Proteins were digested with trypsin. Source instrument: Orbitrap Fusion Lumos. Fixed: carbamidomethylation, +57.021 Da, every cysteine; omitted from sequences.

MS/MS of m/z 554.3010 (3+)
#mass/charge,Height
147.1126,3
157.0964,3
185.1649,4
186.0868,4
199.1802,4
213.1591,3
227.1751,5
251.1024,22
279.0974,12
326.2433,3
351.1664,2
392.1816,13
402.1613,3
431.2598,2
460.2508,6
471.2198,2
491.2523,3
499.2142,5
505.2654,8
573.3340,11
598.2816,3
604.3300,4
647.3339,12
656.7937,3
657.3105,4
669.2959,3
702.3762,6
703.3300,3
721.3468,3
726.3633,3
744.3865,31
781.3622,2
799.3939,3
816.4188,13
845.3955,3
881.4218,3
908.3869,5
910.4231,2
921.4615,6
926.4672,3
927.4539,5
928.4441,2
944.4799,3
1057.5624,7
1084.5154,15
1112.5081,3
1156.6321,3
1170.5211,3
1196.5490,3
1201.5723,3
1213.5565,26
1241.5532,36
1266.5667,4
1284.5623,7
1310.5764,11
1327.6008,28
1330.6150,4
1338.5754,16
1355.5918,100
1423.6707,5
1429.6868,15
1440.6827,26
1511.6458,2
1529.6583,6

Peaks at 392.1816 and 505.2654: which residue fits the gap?
The step is 113.0838; leucine or isoleucine (L/I) has residue mass 113.0841 and matches it.

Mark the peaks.
| m/z | ion |
|---|---|
| 147.1126 | y1 |
| 460.2508 | y4 |
| 573.3340 | y5 |
| 702.3762 | y6 |
| 816.4188 | y7 |
| 944.4799 | y8 |
| 1057.5624 | y9 |
| 1156.6321 | y10 |
| 279.0974 | b2 |
| 392.1816 | b3 |
| 505.2654 | b4 |
| 604.3300 | b5 |
| 799.3939 | y7-NH3 |
| 926.4672 | y8-H2O |
| 927.4539 | y8-NH3 |
| 251.1024 | a2 |
| 326.2433 | int IIV |
| 471.2198 | int NELN |

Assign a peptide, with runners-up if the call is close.
1) DYIIVLQNELNQAK [99%]

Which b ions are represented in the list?
b2, b3, b4 and b5.

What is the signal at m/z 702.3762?
m/z 702.3762 is assigned as y6, that is, the last 6 residues (ELNQAK), charge 1+.

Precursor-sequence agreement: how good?
The m/z calculates to 554.3017, so the error is -1.2 ppm.